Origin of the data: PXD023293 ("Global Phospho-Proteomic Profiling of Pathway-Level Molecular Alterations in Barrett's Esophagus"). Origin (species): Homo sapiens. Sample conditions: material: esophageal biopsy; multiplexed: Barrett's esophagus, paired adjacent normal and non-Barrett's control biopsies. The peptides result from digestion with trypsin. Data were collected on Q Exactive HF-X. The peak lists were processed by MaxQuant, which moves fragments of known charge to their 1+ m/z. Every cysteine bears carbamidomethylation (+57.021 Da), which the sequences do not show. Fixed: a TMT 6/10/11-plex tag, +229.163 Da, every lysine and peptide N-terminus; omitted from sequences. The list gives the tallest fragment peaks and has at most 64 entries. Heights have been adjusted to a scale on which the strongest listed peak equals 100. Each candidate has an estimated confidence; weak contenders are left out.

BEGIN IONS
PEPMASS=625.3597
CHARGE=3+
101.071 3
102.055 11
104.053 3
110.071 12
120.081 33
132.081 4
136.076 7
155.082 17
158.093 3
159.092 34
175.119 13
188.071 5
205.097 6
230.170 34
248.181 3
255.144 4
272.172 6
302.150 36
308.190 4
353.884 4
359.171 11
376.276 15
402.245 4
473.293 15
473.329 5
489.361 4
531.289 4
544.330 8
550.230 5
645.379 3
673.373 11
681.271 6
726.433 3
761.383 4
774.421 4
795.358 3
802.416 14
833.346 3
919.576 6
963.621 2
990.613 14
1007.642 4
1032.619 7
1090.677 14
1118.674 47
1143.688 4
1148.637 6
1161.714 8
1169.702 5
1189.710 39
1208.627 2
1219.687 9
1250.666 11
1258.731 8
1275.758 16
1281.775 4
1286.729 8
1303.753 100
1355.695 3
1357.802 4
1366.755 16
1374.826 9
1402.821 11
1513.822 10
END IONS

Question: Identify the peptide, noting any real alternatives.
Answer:
1. KQFGAQANVIGPW - 0.99

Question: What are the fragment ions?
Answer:
* 101.071 = imm. Q
* 120.081 = imm. F
* 155.082 = int. GP
* 159.092 = imm. W
* 205.097 = y1
* 230.170 = cleaved tag
* 302.150 = y2
* 359.171 = y3
* 919.576 = b4
* 990.613 = b5
* 1090.677 = a6
* 1118.674 = b6
* 1161.714 = a7
* 1189.710 = b7
* 1275.758 = a8
* 1286.729 = b8-17
* 1303.753 = b8
* 1374.826 = a9
* 1402.821 = b9

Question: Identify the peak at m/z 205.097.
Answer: mz=205.097; ion=y1; description=the last residue (W), charge 1+